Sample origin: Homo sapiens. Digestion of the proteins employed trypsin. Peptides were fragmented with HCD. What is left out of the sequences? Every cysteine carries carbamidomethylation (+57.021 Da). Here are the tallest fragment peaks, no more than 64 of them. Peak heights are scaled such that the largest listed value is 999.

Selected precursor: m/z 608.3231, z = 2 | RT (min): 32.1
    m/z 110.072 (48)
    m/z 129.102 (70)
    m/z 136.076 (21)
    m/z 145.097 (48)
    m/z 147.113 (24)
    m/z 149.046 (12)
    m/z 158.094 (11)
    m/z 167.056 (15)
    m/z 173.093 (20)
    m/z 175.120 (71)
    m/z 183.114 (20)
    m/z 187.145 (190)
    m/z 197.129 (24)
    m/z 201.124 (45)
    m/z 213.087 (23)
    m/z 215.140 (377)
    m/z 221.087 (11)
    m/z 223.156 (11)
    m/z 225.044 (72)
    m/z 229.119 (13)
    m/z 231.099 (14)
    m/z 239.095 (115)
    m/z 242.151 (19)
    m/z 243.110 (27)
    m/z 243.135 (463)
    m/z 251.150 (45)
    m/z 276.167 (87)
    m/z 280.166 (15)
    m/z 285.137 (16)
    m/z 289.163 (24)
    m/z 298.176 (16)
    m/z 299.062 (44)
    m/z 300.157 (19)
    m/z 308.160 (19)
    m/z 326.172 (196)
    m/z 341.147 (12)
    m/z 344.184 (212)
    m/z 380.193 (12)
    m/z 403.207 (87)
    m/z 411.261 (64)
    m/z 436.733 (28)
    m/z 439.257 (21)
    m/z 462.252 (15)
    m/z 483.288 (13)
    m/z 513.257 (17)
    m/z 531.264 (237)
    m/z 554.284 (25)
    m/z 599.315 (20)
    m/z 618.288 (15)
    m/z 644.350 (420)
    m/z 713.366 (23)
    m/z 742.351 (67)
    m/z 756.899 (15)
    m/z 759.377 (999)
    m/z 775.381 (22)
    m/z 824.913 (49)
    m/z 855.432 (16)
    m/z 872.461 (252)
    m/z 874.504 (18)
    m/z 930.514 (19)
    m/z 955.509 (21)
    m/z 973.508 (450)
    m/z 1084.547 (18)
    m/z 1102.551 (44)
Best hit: LETLN(deam)LQNNR
Estimated confidence: secure
PTMs: deamidation on N5
Chemical formula: C50H86N16O19
Theoretical neutral mass: 1214.6255 Da
Precursor mass error: +5.0 ppm
Matched intensity: 77%
Backbone bonds with an ion: 9 of 9
Organism: Homo sapiens
Observed mass: 1214.632 Da
Ion assignments: 158.094 is y1-NH3, 175.120 is y1, 201.124 is int(LN(deam)-CO), 213.087 is int(ET-H2O), 215.140 is a2, 229.119 is int(LN(deam)), 231.099 is int(ET), 242.151 is int(LQ), 243.110 is int(QN), 243.135 is b2, 289.163 is y2, 326.172 is b3-H2O, 344.184 is b3, 380.193 is y6++, 403.207 is y3, 436.733 is y7++, 439.257 is b4-H2O, 513.257 is y4-H2O, 531.264 is y4, 554.284 is b5-H2O, 599.315 is p-H2O++, 644.350 is y5, 742.351 is y6-NH3, 759.377 is y6, 855.432 is y7-NH3, 872.461 is y7, 973.508 is y8, 1084.547 is y9-H2O, 1102.551 is y9